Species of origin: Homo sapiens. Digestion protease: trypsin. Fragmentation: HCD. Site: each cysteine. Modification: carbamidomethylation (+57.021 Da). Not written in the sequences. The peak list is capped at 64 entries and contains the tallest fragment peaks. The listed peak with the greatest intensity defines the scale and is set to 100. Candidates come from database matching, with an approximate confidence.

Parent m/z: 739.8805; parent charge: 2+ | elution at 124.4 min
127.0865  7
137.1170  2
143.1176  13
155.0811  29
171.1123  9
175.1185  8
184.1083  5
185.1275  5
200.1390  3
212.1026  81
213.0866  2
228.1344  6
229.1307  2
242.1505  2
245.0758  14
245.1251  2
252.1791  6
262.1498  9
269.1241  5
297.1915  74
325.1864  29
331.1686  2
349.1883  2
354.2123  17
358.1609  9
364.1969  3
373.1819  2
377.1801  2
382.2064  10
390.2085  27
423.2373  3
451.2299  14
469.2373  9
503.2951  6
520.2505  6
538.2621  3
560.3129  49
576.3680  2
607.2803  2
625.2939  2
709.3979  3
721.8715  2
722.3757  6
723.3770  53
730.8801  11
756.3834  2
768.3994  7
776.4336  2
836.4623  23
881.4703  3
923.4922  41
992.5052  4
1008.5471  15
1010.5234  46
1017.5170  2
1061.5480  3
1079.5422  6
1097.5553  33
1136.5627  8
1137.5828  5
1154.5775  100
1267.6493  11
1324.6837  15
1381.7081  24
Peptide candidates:
1. PGGLGSSSLYGLGASR, probability 0.99
Mods: none
Monoisotopic mass: 1477.7525 Da
Matched intensity: 88%
Order not fixed by the main ion series: G13-A14
Fragment assignments: y1 +R at 175.1185, y2 +S at 262.1498, y4 +GA at 390.2085, y5 +L at 503.2951, y6 +G at 560.3129, y7 +Y at 723.3770, y8 +L at 836.4623, y9 +S at 923.4922, y10 +S at 1010.5234, y11 +S at 1097.5553, y12 +G at 1154.5775, y13 +L at 1267.6493, y14 +G at 1324.6837, y15 +G at 1381.7081, b2 +PG at 155.0811, b3 +G at 212.1026, b4 +L at 325.1864, b5 +G at 382.2064, b6 +S at 469.2373, b9 +SSL at 756.3834, y2-NH3 at 245.1251, y4-NH3 at 373.1819, y10-H2O at 992.5052, y11-H2O at 1079.5422, y12-H2O at 1136.5627, b5-H2O at 364.1969, b6-H2O at 451.2299, b7-H2O at 538.2621, b8-H2O at 625.2939, a2 at 127.0865, a3 at 184.1083, a4 at 297.1915, a5 at 354.2123, parent-H2O++ at 730.8801, int(GL-CO) at 143.1176, int(GL) at 171.1123, int(GGL) at 228.1344, int(LGA) at 242.1505